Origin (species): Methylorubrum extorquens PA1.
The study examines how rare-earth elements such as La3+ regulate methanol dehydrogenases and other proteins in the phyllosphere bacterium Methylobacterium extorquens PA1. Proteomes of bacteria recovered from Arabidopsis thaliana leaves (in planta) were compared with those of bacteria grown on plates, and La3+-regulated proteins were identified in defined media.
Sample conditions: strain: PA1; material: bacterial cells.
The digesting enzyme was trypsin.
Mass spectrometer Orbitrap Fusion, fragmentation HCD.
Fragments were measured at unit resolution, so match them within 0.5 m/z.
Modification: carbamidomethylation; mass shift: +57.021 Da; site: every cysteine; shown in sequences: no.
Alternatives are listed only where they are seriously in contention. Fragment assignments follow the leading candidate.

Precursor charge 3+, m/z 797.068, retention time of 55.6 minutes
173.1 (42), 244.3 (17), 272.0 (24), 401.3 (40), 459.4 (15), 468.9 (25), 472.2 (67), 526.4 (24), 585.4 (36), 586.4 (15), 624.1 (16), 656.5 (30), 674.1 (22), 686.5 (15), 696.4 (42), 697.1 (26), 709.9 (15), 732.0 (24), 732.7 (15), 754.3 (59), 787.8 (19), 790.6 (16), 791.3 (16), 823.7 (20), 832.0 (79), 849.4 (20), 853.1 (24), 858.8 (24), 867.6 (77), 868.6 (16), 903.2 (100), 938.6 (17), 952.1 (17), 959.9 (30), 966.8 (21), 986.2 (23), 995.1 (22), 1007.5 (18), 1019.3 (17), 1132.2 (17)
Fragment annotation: 468.9 is y_8++; 526.4 is y_9++ +D; 696.4 is y_12++ +PQD; 732.0 is y_13++ +A; 832.0 is y_15++ +AE; 867.6 is y_16++ +A; 903.2 is y_17++ +A; 959.9 is y_18++ +L; 995.1 is y_19++ +A; 173.1 is b_1+ +[+43.0058]-E; 401.3 is b_3+ +VE; 472.2 is b_4+ +A; 585.4 is b_5+ +L; 656.5 is b_6+ +A; 986.2 is y_19-H2O++; 791.3 is precursor-H2O+++; 586.4 is b_5+ iso1
Assignment: [+43.0058]-EVEALAAAEAPQDDTPRPGRPR
Probability correct: 90%
Mods: carbamylation on the N-terminus
Molecular formula: C99H161N33O36
Explained intensity: 60%
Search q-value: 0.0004
Measured neutral mass: 2388.182 Da